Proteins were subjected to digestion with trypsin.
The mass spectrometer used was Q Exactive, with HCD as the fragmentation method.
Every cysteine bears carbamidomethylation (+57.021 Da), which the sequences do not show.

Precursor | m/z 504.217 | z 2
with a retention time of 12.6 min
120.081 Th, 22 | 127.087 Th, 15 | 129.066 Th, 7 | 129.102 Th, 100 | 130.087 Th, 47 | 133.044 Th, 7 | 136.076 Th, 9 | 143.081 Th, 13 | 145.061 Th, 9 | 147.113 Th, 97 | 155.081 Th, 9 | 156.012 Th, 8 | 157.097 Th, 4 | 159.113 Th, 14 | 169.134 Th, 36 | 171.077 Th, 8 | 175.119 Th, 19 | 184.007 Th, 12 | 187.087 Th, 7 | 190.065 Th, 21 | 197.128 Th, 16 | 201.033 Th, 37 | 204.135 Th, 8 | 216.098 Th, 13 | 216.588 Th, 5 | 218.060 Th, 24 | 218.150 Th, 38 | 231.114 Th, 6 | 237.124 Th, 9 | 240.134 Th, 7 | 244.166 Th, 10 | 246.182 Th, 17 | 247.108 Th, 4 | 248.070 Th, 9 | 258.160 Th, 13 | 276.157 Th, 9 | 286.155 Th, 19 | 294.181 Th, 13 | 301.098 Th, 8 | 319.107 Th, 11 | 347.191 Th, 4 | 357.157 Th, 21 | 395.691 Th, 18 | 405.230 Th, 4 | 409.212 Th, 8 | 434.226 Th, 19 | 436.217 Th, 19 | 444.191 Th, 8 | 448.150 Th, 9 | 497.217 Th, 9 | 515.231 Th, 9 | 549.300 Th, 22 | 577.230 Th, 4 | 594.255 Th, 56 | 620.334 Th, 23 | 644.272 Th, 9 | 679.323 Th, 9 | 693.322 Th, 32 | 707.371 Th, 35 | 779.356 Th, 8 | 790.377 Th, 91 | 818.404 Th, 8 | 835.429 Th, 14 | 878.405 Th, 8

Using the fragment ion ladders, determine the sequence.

Converting the precursor at m/z 504.217 (2+) to neutral mass gives 1006.419 Da.

y series read C-terminus first; origin at water plus a proton (19.018):
y1 147.113: +128.095 = K
y2 276.157: +129.044 = E
y3 347.191: +71.034 = A
y4 434.226: +87.035 = S
y5 594.255: +160.029 = C(+57.02)
y6 693.322: +99.067 = V
y7 790.377: +97.055 = P
MH+ exceeds the last y ion by 217.05, corresponding to a gap that could be C(+57.02) + G

Result: [gap 217.05]PVCSAEK, incomplete where a mass is shown.

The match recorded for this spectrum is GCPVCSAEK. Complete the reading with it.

- GC[+57.0215]: calculated 217.052, observed 217.05
The peptide's calculated mass is 1006.421 Da.

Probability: 0.99
Fragment assignments:
129.10: y1-H2O
147.11: y1
790.38: y7
594.26: y5
130.09: y1-NH3
693.32: y6
218.06: b2
190.07: a2
357.16: int. CPV
434.23: y4
395.69: y7(2+)
319.11: int. CSA
448.15: int. CSAE
644.27: int. PVCSAE
276.16: y2
515.23: int. PVCSA
301.10: int. CSA-H2O
444.19: int. PVCS
133.04: Imm-C(cam)
347.19: y3
577.23: y5-NH3